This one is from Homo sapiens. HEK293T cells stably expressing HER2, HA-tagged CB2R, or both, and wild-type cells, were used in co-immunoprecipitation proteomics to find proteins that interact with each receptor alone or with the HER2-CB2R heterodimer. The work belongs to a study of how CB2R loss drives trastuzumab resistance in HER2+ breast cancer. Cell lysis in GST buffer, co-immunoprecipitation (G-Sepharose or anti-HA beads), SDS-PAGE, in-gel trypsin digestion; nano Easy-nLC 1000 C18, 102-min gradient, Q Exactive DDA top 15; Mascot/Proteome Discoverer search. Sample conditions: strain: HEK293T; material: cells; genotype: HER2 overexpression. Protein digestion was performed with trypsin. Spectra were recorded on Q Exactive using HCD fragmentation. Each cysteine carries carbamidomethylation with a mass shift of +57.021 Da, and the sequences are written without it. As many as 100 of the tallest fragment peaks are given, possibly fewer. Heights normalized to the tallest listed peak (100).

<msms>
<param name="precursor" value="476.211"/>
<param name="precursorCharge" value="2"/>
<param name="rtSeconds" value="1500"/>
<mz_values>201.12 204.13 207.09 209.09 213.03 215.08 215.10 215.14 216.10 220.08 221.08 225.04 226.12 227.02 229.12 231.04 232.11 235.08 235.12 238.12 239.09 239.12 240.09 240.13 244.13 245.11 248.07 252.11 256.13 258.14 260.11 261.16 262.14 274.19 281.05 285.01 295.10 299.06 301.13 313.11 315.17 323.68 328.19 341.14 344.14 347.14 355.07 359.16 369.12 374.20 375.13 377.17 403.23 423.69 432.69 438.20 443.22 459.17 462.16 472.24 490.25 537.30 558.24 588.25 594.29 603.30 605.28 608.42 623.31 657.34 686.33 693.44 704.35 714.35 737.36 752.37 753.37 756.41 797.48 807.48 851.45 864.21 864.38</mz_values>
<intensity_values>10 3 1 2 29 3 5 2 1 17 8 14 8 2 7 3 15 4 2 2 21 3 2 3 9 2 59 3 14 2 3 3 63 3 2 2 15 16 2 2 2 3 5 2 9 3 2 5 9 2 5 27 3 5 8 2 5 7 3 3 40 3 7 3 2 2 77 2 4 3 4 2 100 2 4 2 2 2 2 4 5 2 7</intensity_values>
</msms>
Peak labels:
- y6, 704.35
- y5, 605.28
- y2, 262.14
- b2, 248.07
- y4, 490.25
- y3, 377.17
- a2, 220.08
- CV-CO internal, 232.11
- DL-CO internal, 201.12
- DLD internal, 344.14
- y2-H2O, 244.13
- y7²⁺, 432.69
- y7, 864.38
- DLDD internal, 459.17
- DL internal, 229.12
- CVD internal, 375.13
- VDLD internal, 443.22
- VD internal, 215.10
- y7-H2O²⁺, 423.69
- VDL internal, 328.19
- y3-H2O, 359.16
- y6-H2O, 686.33
- CV internal, 260.11
- b4, 462.16
- b3, 347.14
- y5-NH3, 588.25
- y4-H2O, 472.24
- y2-NH3, 245.11
First choice: SCVDLDDK (prob. 99%)
PTMs: only the fixed ones | Formula: C37H62N10O17S | Intensity explained: 66% | Backbone bonds with an ion: 6 of 7 | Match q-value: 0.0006 | Protein match: Receptor tyrosine-protein kinase erbB-2 (ERBB2, P04626) | Specificity: one end was not made by the enzyme